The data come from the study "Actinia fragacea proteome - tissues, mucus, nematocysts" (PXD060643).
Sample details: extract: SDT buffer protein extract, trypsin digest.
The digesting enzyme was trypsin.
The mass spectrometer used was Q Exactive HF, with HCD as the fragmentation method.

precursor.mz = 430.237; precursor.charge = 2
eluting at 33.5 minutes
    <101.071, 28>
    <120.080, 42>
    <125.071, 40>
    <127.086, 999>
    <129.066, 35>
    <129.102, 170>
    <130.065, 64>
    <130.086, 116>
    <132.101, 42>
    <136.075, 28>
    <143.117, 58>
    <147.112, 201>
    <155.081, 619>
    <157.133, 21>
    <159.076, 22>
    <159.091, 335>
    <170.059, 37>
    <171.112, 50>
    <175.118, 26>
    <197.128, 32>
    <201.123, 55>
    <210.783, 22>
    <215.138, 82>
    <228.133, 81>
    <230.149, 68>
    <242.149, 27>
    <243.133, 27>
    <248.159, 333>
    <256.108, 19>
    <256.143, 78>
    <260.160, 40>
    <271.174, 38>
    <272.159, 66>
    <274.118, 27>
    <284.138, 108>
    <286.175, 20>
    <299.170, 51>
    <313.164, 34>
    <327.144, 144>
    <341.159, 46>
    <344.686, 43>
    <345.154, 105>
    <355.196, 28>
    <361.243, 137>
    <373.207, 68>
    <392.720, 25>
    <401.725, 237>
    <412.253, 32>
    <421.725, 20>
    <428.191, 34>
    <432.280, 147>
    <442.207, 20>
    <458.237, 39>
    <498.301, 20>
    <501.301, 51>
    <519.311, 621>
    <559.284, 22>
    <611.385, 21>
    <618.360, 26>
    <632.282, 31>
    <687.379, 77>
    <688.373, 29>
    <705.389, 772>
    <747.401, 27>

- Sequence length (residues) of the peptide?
  8 residues long.

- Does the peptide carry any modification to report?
  No, none.

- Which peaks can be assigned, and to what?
  a2 at 127.09 | y1-H2O at 129.10 | y1-NH3 at 130.09 | y1 at 147.11 | b2 at 155.08 | internal SA at 159.08 | imm. W at 159.09 | internal LT-H2O at 197.13 | internal LT at 215.14 | y2-H2O at 230.15 | y2 at 248.16 | internal WS-H2O at 256.11 | internal PW-CO at 256.14 | y5²⁺ at 260.16 | internal SAL at 272.16 | internal WS at 274.12 | internal PW at 284.14 | internal ALT at 286.18 | a3 at 313.16 | internal WSA-H2O at 327.14 | b3 at 341.16 | y6-NH3²⁺ at 344.69 | internal WSA at 345.15 | y3 at 361.24 | internal SALT at 373.21 | y7-H2O²⁺ at 392.72 | y7²⁺ at 401.73 | precursor-NH3²⁺ at 421.73 | b4 at 428.19 | y4 at 432.28 | internal PWSA at 442.21 | internal WSAL at 458.24 | y5-H2O at 501.30 | y5 at 519.31 | y6-H2O at 687.38 | y6 at 705.39

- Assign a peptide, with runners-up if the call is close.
  GPWSALTK
Match confidence: 99%
Other candidates: nothing close